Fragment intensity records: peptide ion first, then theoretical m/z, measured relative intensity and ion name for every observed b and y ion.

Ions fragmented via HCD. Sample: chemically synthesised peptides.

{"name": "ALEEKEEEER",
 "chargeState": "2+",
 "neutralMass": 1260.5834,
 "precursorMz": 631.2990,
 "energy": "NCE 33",
 "peak_list": [[175.119, 28, "y1"], [185.128, 73, "b2"], [474.717, 30, "y7 2+"], [595.780, 31, "y9 2+"], [691.289, 43, "y5"], [819.384, 51, "y6"], [1077.469, 100, "y8"]]}

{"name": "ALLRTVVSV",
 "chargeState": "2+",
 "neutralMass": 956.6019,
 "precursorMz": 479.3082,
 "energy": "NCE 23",
 "peak_list": [[118.086, 21, "y1"], [185.128, 9, "b2"], [205.118, 100, "y2"], [278.184, 1, "b5 2+"], [298.213, 1, "b3"], [304.187, 8, "y3"], [327.719, 7, "b6 2+"], [377.253, 5, "b7 2+"], [387.248, 1, "y7 2+"], [403.255, 1, "y4"], [420.769, 10, "b8 2+"], [443.790, 1, "y8 2+"], [454.314, 3, "b4"], [504.303, 1, "y5"], [555.361, 2, "b5"], [654.430, 30, "b6"], [660.404, 4, "y6"], [753.498, 99, "b7"], [773.488, 18, "y7"], [840.530, 29, "b8"], [886.572, 1, "y8"]]}

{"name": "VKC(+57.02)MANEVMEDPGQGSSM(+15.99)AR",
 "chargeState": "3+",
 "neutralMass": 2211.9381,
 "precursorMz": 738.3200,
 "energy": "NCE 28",
 "peak_list": [[175.119, 2, "y1"], [228.171, 4, "b2"], [246.156, 2, "y2"], [376.671, 3, "y7 2+"], [388.201, 2, "b3"], [393.191, 1, "y3"], [417.186, 5, "b7 2+"], [453.709, 100, "y9 2+"], [466.720, 4, "b8 2+"], [480.223, 6, "y4"], [511.222, 13, "y10 2+"], [519.242, 1, "b4"], [532.240, 2, "b9 2+"], [567.255, 9, "y5"], [575.743, 1, "y11 2+"], [590.279, 4, "b5"], [596.762, 2, "b10 2+"], [624.277, 49, "y6"], [641.264, 5, "y12 2+"], [654.275, 6, "b11 2+"], [690.798, 1, "y13 2+"], [704.322, 4, "b6"], [731.312, 1, "b13 2+"], [752.336, 13, "y7"], [795.341, 1, "b14 2+"], [809.357, 20, "y8"], [833.364, 17, "b7"], [906.410, 56, "y9"], [932.433, 24, "b8"], [984.402, 1, "b18 2+"], [1021.437, 13, "y10"], [1057.442, 1, "y19 2+"], [1063.473, 9, "b9"], [1150.479, 8, "y11"], [1192.516, 6, "b10"], [1281.520, 4, "y12"], [1307.543, 30, "b11"]]}

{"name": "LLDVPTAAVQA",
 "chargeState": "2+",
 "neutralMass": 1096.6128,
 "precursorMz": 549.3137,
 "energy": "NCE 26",
 "peak_list": [[218.114, 58, "y2"], [227.175, 35, "b2"], [317.182, 8, "y3"], [342.202, 53, "b3"], [441.271, 25, "b4"], [657.357, 54, "y7"], [710.408, 27, "b7"], [756.425, 8, "y8"], [781.445, 100, "b8"], [880.514, 28, "b9"]]}

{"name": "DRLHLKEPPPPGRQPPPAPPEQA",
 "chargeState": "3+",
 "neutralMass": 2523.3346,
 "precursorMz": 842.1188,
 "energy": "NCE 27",
 "peak_list": [[218.114, 5, "y2"], [444.209, 5, "y4"], [495.280, 5, "b8 2+"], [541.262, 62, "y5"], [543.806, 9, "b9 2+"], [592.333, 6, "b10 2+"], [719.875, 4, "y14 2+"], [747.420, 3, "b13 2+"], [763.457, 3, "b6"], [768.402, 5, "y15 2+"], [806.404, 3, "y8"], [811.450, 8, "b14 2+"], [816.928, 17, "y16 2+"], [859.976, 3, "b15 2+"], [892.500, 16, "b7"], [903.457, 5, "y9"], [957.029, 3, "b17 2+"], [992.547, 100, "b18 2+"], [1041.074, 3, "b19 2+"], [1154.121, 16, "b21 2+"], [1341.691, 2, "y13"], [1438.744, 3, "y14"]]}

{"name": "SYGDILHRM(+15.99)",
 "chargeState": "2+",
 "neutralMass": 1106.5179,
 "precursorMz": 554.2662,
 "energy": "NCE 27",
 "peak_list": [[166.053, 29, "y1"], [251.103, 34, "b2"], [286.652, 2, "y4 2+"], [308.124, 9, "b3"], [322.154, 21, "y2"], [343.194, 10, "y5 2+"], [400.708, 7, "y6 2+"], [423.151, 34, "b4"], [429.219, 63, "y7 2+"], [459.213, 48, "y3"], [471.743, 11, "b8 2+"], [510.750, 28, "y8 2+"], [536.235, 14, "b5"], [572.297, 54, "y4"], [649.319, 7, "b6"], [685.381, 27, "y5"], [786.378, 11, "b7"], [800.408, 12, "y6"], [857.430, 100, "y7"], [942.479, 8, "b8"]]}

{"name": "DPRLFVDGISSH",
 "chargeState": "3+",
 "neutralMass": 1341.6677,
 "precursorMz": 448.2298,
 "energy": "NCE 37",
 "peak_list": [[156.077, 100, "y1"], [222.116, 1, "y4 2+"], [243.109, 26, "y2"], [315.174, 1, "b5 2+"], [330.141, 36, "y3"], [364.708, 1, "b6 2+"], [369.188, 9, "b3"], [443.225, 4, "y4"], [482.272, 14, "b4"], [500.246, 12, "y5"], [615.273, 11, "y6"], [629.341, 9, "b5"], [714.342, 1, "y7"], [728.409, 6, "b6"]]}

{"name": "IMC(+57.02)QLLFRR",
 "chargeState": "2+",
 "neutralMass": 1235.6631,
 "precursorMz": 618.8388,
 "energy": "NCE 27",
 "peak_list": [[175.119, 100, "y1"], [405.162, 22, "b3"], [496.777, 44, "y7 2+"], [562.297, 33, "y8 2+"], [646.305, 21, "b5"], [1062.559, 35, "b8"]]}

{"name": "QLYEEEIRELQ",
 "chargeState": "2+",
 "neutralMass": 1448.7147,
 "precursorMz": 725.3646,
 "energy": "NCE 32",
 "peak_list": [[147.076, 34, "y1"], [242.150, 31, "b2"], [260.160, 5, "y2"], [405.213, 16, "b3"], [545.304, 36, "y4"], [652.330, 5, "b10 2+"], [658.388, 45, "y5"], [787.431, 46, "y6"], [916.473, 83, "y7"], [1045.516, 75, "y8"], [1190.569, 4, "b9"], [1208.579, 100, "y9"], [1303.653, 3, "b10"], [1321.663, 5, "y10"]]}

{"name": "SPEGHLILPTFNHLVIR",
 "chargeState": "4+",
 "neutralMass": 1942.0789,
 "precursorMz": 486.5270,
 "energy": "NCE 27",
 "peak_list": [[175.119, 3, "y1"], [185.092, 5, "b2"], [254.611, 2, "b5 2+"], [288.203, 2, "y2"], [311.153, 4, "b6 2+"], [319.211, 5, "y5 2+"], [366.214, 18, "y9 3+"], [367.695, 9, "b7 2+"], [376.232, 2, "y6 2+"], [387.271, 9, "y3"], [403.908, 2, "y10 3+"], [424.237, 4, "b8 2+"], [449.767, 6, "y7 2+"], [472.764, 1, "b9 2+"], [500.290, 11, "y8 2+"], [500.355, 8, "y4"], [508.215, 8, "b5"], [524.984, 2, "y13 3+"], [543.991, 5, "y14 3+"], [548.817, 100, "y9 2+"], [587.005, 19, "y15 3+"], [590.330, 4, "b16 3+"], [605.359, 29, "y10 2+"], [619.356, 23, "y16 3+"], [621.299, 15, "b6"], [637.414, 5, "y5"], [661.901, 4, "y11 2+"], [718.443, 2, "y12 2+"], [734.383, 19, "b7"], [751.457, 5, "y6"], [815.483, 1, "y14 2+"], [847.467, 5, "b8"], [898.526, 4, "y7"], [999.573, 3, "y8"], [1096.626, 4, "y9"]]}

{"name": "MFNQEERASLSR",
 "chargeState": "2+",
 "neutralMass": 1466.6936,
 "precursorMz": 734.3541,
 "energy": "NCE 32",
 "peak_list": [[175.119, 100, "y1"], [262.151, 19, "y2"], [279.116, 22, "b2"], [345.206, 27, "y6 2+"], [409.728, 38, "y7 2+"], [462.267, 13, "y4"], [474.249, 19, "y8 2+"], [521.218, 15, "b4"], [533.304, 24, "y5"], [595.300, 18, "y10 2+"], [1093.473, 15, "b9"], [1293.589, 29, "b11"]]}

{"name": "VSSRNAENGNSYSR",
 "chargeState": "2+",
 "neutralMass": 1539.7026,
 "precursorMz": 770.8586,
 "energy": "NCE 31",
 "peak_list": [[175.119, 70, "y1"], [262.151, 23, "y2"], [430.241, 23, "b4"], [512.246, 20, "y4"], [544.284, 19, "b5"], [626.289, 24, "y5"], [683.311, 31, "y6"], [744.363, 82, "b7"], [797.354, 100, "y7"], [926.396, 47, "y8"], [997.433, 45, "y9"], [1029.471, 35, "b10"], [1111.476, 49, "y10"], [1279.566, 22, "b12"], [1366.598, 51, "b13"]]}

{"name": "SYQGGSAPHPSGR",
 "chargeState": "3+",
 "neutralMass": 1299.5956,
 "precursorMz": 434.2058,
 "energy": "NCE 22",
 "peak_list": [[208.616, 1, "y4 2+"], [251.103, 22, "b2"], [277.146, 1, "y5 2+"], [319.172, 1, "y3"], [325.672, 10, "y6 2+"], [361.191, 5, "y7 2+"], [379.161, 7, "b3"], [404.707, 2, "y8 2+"], [416.225, 10, "y4"], [433.217, 12, "y9 2+"], [461.728, 100, "y10 2+"], [525.757, 64, "y11 2+"], [553.284, 1, "y5"], [650.337, 6, "y6"], [922.449, 1, "y10"]]}